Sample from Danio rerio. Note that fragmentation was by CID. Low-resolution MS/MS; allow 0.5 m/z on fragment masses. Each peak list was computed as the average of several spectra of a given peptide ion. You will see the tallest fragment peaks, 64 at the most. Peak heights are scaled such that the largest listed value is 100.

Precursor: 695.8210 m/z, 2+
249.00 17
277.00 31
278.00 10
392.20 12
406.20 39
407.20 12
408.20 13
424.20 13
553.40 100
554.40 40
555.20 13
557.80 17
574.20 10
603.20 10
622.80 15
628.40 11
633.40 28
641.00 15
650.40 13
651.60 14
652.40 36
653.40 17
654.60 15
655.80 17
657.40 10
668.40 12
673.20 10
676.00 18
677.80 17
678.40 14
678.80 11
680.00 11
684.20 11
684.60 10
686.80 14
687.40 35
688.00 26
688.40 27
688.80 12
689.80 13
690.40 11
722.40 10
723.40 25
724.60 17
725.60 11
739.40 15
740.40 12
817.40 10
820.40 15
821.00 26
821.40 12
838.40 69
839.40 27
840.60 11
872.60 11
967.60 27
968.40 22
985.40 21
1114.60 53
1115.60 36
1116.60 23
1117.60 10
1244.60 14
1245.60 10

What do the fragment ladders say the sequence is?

For precursor m/z 695.8210 and charge 2+: neutral mass 1389.627 Da.

Take water plus a proton (19.018) as the start and read the y series from the C-terminus:
y ion 406.20: +387.18 = a gap (residues unknown)
y ion 553.40: +147.20 = F
y ion 652.40: +99.00 = V
y ion 723.40: +71.00 = A
y ion 838.40: +115.00 = D
y ion 1114.60: +276.20 = tentatively E + F, or E + M(+15.99), or L/I + Y, order unknown
From: last y ion; to: whole peptide (MH+); difference: 276.03 = tentatively E + F, or E + M(+15.99), or L/I + Y, order unknown

b-ion ladder, read starting at the N-terminus, from a single proton (1.007):
b2 277.00: +275.99 = tentatively E + F, or E + M(+15.99), or L/I + Y, order unknown
b3 424.20: +147.20 = F
b5 668.40: +244.20 = tentatively D + E, or F + P, or L/I + M, or M(+15.99) + P, order unknown
b6 739.40: +71.00 = A
b8 985.40: +246.00 = tentatively D + M, or F + V, or M(+15.99) + V, order unknown
b10 1244.60: +259.20 = tentatively C + R, or K/Q + M, order unknown
Going from the last b ion to the whole peptide (MH+ minus water): 128.02 = K/Q

Between the cleavages of b 424.20 and y 838.40, by the precursor mass: 129.04 = E

These singly charged ions give only part of the sequence: (275.99 Da)FEDAVF(259.20 Da)(K/Q).

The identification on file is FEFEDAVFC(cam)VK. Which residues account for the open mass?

- FE: calculated 276.111, observed 275.99
- C(cam)V: calculated 259.099, observed 259.20
Calculated mass 1389.627 Da; observed 1389.627 Da.

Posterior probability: 0.99
Peak labels: 553.40 -> y4; 838.40 -> y7; 1114.60 -> y9; 554.40 -> y4 13C; 406.20 -> y3; 1115.60 -> y9 13C; 652.40 -> y5; 277.00 -> b2; 839.40 -> y7 13C; 967.60 -> y8 or b8-H2O; 723.40 -> y6; 985.40 -> b8; 653.40 -> y5 13C; 557.80 -> y9 2+; 739.40 -> b6; 820.40 -> b7-H2O or y7-H2O; 1244.60 -> b10; 686.80 -> prec-H2O 2+; 424.20 -> b3; 407.20 -> y3 13C; 668.40 -> b5; 1245.60 -> b10 13C